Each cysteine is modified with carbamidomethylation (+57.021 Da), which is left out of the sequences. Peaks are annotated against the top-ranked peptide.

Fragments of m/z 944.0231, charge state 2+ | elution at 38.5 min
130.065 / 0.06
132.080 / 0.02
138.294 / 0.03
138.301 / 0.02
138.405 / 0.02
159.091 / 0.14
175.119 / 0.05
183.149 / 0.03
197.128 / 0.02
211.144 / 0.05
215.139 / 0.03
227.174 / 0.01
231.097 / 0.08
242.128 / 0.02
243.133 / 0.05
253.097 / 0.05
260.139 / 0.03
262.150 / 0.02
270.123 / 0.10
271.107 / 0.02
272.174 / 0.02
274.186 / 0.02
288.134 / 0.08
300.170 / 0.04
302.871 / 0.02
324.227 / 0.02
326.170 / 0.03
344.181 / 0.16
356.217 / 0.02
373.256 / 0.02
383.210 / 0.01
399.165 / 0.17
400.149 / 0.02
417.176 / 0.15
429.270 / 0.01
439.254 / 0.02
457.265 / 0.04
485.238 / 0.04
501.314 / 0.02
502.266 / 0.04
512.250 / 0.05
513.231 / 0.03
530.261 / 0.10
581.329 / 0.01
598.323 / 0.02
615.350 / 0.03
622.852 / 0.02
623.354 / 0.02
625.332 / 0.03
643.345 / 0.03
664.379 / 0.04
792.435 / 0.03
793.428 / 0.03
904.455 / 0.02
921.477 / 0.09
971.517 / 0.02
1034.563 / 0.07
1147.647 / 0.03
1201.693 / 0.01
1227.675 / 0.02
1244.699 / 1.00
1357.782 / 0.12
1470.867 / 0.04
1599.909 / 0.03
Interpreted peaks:
immonium W	159.091
y1	175.119
internal LP-CO	183.149
internal LP	211.144
internal EL-CO	215.139
internal LL	227.174
internal TE	231.097
internal EL	243.133
a2	260.139
b2-H2O	270.123
y2	274.186
b2	288.134
internal LLP	324.227
internal TEL-H2O	326.170
internal TEL	344.181
internal ELL	356.217
y3	373.256
b3-H2O	399.165
b3	417.176
internal TELL	457.265
a4	502.266
b4-H2O	512.250
b4	530.261
a5	615.350
y10^2	622.852
y10^2 13C	623.354
b5-H2O	625.332
b5	643.345
y7-NH3	904.455
y7	921.477
y8	1034.563
y9	1147.647
y10-NH3	1227.675
y10	1244.699
y11	1357.782
y12	1470.867
y13	1599.909
Assignment: WTELLPLIQQYEVVR
P(correct): 0.99
Molecular formula: C89H139N21O24
Calculated monoisotopic mass: 1886.0302 Da
Share of listed intensity explained: 82%
Backbone bonds with an ion: 10 of 14
Protein: Ribonuclease inhibitor (Rnh1, Q91VI7)
Location: 15-29
Order taken from the database: W1-T2, Q9-E12

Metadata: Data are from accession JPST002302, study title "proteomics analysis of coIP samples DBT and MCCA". Sample: Mus musculus. Conditions of this sample: genotype: wild type; treatment: IgG control pull-down. Cleavage enzyme: trypsin. Recorded with HCD fragmentation (instrument: Q Exactive).